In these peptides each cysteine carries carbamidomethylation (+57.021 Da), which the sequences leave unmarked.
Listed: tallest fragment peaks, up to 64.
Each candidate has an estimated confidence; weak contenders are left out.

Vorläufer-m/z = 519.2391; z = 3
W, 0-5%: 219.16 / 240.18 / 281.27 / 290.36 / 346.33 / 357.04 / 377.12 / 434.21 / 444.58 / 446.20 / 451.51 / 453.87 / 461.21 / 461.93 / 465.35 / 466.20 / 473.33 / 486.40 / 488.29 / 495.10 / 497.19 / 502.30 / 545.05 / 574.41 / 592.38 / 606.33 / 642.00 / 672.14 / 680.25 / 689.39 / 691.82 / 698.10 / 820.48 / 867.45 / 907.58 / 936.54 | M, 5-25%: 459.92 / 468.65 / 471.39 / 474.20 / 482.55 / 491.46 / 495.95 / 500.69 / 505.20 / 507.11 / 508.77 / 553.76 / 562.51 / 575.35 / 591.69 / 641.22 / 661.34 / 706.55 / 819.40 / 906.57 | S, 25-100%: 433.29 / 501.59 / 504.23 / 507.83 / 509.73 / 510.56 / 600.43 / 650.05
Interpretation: GSLVGHSDNNAAE(me)DR, probability 80%; GSLVGHSDNNAAED(me)R, probability 5%
The site of the modification is ambiguous.
Precursor neutral mass: 1554.695 Da
Labelled peaks for the first candidate:
- b3-H2O, 240.18
- y3, 433.29
- y8++, 459.92
- y13+++, 471.39
- b10-H2O++, 482.55
- b10++, 491.46
- y14+++, 500.69
- y4, 504.23
- y4 isotope, 505.20
- b12++, 562.51
- y5, 575.35
- y11++, 600.43
- y12++, 650.05
- y6, 689.39
- y13++, 706.55
- b9, 867.45

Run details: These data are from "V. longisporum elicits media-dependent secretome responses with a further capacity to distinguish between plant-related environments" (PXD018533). The biological source of the sample is Verticillium longisporum. Supernatant proteins precipitated with TCA/acetone, separated by 12% SDS-PAGE, lanes cut into ten slices, in-gel trypsin digestion; C18 PepMap nano-LC with LTQ Velos Pro MS/MS; Proteome Discoverer Sequest/Mascot search, spectral counting. Sample conditions: strain: Vl43; material: culture supernatant (exoproteome); medium: simulated xylem medium; time: 4 days in test medium after 4 days pre-culture. The sample was digested using trypsin. Note that the data were acquired on LTQ Orbitrap Velos with CID fragmentation. Expect fragment mass errors of up to 0.5 m/z.